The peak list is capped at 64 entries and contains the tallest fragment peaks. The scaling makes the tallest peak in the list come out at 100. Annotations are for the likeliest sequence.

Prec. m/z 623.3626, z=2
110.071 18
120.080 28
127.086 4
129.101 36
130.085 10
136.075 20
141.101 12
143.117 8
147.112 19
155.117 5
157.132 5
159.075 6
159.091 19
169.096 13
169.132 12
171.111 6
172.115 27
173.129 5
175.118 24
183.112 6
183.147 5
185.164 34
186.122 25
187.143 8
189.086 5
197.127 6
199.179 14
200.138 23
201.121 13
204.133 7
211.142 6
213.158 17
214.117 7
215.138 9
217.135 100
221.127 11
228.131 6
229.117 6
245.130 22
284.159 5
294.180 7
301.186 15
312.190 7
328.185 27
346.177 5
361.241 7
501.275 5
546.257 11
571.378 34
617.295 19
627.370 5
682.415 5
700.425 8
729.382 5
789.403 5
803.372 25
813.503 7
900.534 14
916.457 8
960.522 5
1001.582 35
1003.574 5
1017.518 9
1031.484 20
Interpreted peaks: 129.101 y1-18, 130.085 y1-17, 147.112 y1, 217.135 a2, 245.130 b2, 294.180 PLT-18 internal, 312.190 PLT internal, 346.177 b3, 361.241 y3, 571.378 y5, 682.415 y6-18, 700.425 y6, 813.503 y7, 900.534 y8, 1001.582 y9
Plausible peptides:
1. MITSLEPLTIK	99%
Mods: none; Molecular formula: C56H100N12O17S; Calculated monoisotopic mass: 1244.7050 Da; Precursor mass error: +4.5 ppm; Intensity explained: 35%; Order not fixed by the main ion series: M1-I2, P7-L8, T9-I10
Another precursor seems to contribute: VIDIWAAANDR (2+), giving 175.118 y1, 213.158 b2, 328.185 b3, 546.257 y5, 617.295 y6, 803.372 y7, 916.457 y8, 1031.484 y9

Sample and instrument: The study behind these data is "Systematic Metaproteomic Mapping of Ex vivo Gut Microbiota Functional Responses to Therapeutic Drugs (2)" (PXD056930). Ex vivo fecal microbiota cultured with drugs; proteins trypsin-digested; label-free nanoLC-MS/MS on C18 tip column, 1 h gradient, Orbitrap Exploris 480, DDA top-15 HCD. Enzymatic digestion was performed using trypsin. MS/MS on Orbitrap Exploris 480, fragmentation by HCD.